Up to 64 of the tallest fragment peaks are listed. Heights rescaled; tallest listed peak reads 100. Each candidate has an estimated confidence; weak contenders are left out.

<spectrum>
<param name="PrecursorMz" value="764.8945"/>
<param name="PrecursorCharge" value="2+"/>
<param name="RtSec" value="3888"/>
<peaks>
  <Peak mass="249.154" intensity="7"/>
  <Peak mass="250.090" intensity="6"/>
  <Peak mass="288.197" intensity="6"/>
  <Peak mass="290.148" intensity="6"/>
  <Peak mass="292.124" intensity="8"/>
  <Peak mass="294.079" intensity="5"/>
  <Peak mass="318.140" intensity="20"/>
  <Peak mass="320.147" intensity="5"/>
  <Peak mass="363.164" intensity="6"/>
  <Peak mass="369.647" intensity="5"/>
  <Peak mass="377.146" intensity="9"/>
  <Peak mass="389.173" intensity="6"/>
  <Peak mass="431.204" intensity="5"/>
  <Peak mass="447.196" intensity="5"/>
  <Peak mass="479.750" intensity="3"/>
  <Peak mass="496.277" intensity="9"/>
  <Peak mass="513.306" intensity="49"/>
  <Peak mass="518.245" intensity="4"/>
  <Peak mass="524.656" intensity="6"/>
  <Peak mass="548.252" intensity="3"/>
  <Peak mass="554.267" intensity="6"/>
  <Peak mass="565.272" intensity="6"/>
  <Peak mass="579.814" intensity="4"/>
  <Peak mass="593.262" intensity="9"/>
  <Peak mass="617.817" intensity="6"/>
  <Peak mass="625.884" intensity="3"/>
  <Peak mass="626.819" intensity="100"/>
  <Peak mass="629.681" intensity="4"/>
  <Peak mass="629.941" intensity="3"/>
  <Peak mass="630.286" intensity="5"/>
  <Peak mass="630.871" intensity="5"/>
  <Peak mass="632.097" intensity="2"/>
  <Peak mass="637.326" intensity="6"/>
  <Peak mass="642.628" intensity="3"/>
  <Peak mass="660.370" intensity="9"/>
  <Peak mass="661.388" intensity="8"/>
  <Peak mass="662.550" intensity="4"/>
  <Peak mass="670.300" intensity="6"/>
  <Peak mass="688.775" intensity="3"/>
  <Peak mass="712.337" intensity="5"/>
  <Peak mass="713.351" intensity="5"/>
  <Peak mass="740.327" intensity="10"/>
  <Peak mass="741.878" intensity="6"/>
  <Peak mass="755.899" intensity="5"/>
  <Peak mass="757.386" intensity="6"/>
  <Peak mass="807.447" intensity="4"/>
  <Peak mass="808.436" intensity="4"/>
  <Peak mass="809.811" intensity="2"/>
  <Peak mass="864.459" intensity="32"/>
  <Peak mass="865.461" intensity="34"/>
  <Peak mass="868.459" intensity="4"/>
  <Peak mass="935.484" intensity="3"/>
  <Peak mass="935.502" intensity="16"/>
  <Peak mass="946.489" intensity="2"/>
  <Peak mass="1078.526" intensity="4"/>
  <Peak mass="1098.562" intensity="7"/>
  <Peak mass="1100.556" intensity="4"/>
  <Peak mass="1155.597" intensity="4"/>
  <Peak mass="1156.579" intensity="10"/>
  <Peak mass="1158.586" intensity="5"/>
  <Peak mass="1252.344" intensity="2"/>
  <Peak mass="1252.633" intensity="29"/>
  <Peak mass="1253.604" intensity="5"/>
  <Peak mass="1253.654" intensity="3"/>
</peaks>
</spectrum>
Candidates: {"YIPGYAGFFPQLR": "99%"}
Mods: none | Chemical formula: C76H105N17O17 | Theoretical neutral mass: 1527.7874 Da | Precursor mass error: -8.5 ppm | Intensity explained: 60% | Bonds covered: 9 of 12 | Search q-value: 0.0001 | Neutral mass: 1527.774 Da | Residues the ladder does not order: Y1-I2, P10-Q11, L12-R13
Fragment assignments:
249.154: a2
288.197: y2
292.124: internal GYA
318.140: internal PGY
496.277: y4-NH3
513.306: y4
593.262: internal PGYAGF
626.819: y11++
660.370: y5
755.899: parent-H2O++
807.447: y6
864.459: y7
865.461: y7 M+1
935.502: y8
1098.562: y9
1155.597: y10
1252.633: y11

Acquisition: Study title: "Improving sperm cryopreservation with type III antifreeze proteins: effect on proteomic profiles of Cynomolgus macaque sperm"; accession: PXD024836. Sample conditions: organism: Macaca fascicularis; material: sperm. Enzyme used for proteolysis: trypsin. Note that the instrument was timsTOF Pro.